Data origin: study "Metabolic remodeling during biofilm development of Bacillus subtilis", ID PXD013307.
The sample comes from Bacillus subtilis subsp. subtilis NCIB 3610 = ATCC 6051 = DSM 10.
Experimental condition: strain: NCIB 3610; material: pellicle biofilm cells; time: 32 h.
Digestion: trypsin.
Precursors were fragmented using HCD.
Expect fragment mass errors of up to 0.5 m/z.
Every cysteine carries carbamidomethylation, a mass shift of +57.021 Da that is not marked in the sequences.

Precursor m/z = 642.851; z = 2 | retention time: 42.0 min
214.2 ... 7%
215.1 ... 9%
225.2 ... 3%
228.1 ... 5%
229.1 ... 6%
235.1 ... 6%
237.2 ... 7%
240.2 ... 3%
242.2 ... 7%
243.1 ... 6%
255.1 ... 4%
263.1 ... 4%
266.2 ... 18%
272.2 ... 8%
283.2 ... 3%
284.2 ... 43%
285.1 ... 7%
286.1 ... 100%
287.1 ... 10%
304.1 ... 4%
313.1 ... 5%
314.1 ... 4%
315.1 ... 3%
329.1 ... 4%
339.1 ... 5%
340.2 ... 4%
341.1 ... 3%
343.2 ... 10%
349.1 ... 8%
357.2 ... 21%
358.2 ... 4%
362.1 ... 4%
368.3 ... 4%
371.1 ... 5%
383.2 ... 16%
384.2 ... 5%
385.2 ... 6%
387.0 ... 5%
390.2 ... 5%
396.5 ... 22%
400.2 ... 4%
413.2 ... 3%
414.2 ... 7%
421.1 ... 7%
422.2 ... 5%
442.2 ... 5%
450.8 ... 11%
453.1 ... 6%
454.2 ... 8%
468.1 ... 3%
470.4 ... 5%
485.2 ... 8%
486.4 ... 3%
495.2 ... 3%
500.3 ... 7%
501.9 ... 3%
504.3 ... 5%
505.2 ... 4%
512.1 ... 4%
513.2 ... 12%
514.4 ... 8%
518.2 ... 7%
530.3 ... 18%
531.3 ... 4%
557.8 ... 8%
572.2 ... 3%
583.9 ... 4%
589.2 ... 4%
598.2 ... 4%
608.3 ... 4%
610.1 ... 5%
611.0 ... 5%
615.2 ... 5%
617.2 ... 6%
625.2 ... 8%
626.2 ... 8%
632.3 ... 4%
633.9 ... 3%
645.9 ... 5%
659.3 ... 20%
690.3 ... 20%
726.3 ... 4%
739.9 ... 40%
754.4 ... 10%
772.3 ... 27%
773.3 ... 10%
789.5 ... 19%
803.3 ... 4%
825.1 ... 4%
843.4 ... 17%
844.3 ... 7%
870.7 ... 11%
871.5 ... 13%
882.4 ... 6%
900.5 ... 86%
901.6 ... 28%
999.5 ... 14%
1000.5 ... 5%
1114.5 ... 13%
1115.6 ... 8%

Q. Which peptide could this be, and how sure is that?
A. GLDVGAIEFVHK 99%

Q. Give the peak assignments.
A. b3 = 286.1, y8 = 900.5, y2 = 284.2, y8 M+1 = 901.6, y6 = 772.3, a4 = 357.2, y5 = 659.3, y4 = 530.3, y2-H2O = 266.2, y7 = 843.4, y3 = 383.2, y9 = 999.5, y10 = 1114.5, b6 = 513.2, y8++ = 450.8, y6-H2O = 754.4, y6 M+1 = 773.3, y10++ = 557.8, y10 M+1 = 1115.6, y7 M+1 = 844.3, a5 = 414.2, b4 = 385.2, y9 M+1 = 1000.5, y3 M+1 = 384.2, b5 = 442.2, y4 M+1 = 531.3, b7-H2O = 608.3, b6-H2O = 495.2

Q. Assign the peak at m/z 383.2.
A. The ion at m/z 383.2 is y3, corresponding to the last 3 residues (VHK), charge 1+.

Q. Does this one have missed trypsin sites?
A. No.

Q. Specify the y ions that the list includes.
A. y2, y3, y4, y5, y6, y7, y8, y9 and y10.

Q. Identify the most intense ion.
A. m/z 286.1 is due to b3, that is, the first 3 residues (GLD), charge 1+.